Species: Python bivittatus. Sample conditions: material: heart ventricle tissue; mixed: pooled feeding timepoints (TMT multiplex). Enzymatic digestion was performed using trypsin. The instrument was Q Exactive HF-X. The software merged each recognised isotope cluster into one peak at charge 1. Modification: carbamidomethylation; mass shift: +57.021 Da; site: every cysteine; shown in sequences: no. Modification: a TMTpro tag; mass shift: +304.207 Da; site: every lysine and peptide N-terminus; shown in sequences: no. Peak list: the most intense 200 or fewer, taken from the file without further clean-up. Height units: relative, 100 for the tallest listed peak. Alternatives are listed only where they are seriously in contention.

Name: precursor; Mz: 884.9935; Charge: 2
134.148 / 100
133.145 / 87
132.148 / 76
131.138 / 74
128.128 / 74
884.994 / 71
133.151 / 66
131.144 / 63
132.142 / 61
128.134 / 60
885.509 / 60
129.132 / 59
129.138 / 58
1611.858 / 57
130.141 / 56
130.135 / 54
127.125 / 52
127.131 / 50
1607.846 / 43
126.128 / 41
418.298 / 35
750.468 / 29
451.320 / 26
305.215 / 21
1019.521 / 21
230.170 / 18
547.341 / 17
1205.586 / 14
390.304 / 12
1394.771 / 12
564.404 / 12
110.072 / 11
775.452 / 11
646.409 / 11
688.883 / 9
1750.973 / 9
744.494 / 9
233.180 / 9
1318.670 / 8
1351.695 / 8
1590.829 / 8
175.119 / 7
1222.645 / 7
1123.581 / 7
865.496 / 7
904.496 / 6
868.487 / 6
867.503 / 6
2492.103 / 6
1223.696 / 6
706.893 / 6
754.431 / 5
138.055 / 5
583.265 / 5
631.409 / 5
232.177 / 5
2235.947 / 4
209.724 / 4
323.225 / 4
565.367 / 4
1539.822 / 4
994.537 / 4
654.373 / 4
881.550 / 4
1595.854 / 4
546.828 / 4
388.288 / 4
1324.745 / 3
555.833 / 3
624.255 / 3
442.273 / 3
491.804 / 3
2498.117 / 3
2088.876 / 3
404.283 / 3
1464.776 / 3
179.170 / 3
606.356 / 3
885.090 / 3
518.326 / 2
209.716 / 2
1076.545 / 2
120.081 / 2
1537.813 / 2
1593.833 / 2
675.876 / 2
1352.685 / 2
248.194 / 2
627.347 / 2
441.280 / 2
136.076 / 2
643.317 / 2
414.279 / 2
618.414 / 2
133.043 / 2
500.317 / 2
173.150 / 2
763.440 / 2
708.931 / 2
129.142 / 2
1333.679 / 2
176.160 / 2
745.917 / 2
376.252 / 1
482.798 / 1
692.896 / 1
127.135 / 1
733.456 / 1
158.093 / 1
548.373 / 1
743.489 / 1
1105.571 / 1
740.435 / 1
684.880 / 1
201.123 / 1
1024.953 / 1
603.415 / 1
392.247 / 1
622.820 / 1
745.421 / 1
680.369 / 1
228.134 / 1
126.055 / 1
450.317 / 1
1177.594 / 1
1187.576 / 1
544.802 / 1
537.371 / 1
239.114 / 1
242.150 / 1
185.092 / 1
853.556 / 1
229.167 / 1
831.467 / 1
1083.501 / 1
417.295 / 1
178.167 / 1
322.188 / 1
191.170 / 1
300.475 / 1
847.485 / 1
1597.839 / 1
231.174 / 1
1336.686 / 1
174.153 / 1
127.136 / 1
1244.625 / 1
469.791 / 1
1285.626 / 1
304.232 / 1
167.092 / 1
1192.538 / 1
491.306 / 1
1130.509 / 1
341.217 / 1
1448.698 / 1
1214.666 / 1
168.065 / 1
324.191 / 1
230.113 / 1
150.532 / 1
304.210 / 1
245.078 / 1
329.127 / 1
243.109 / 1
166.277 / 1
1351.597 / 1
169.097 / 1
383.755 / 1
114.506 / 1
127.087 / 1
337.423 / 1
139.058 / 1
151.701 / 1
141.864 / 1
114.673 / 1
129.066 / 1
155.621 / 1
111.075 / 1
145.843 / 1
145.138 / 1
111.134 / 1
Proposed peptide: IEVEEDGELK
ID confidence: firm
Alternative assignments: none in contention
Molecular formula: C65[13C]14H131N13[15N]4O27 | Cleavages seen: 9 of 9 | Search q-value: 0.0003 | Protein: DnaJ homolog subfamily B member 2 isoform X1 (DNAJB2, A0A9F3QVF7) | Residues: 188-197 | Protein's organism: Python bivittatus | Neutral mass: 1767.972 Da | Stretches of unproven order: none
Fragment annotation: tag reporter at 134.148; tag reporter at 133.145; tag reporter at 132.148; tag reporter at 131.138; tag reporter at 128.128; p++ at 884.994; tag reporter at 133.151; tag reporter at 131.144; tag reporter at 132.142; tag reporter at 128.134; tag reporter at 129.132; tag reporter at 129.138; tag reporter at 130.141; tag reporter at 130.135; tag reporter at 127.125; tag reporter at 127.131; tag reporter at 126.128; b1 at 418.298; y4 at 750.468; y1 at 451.320; cleaved tag at 305.215; b6 at 1019.521; b2 at 547.341; b8 at 1205.586; a1 at 390.304; y2 at 564.404; b4 at 775.452; b3 at 646.409; b9 at 1318.670; y9 at 1351.695; y8 at 1222.645; y7 at 1123.581; y5 at 865.496; b5 at 904.496; y6 at 994.537; b7 at 1076.545; a3 at 618.414; tag reporter at 129.142; y9-H2O at 1333.679; tag reporter at 127.135; y7-H2O at 1105.571; a8 at 1177.594; b8-H2O at 1187.576; y5-H2O at 847.485; tag reporter at 127.136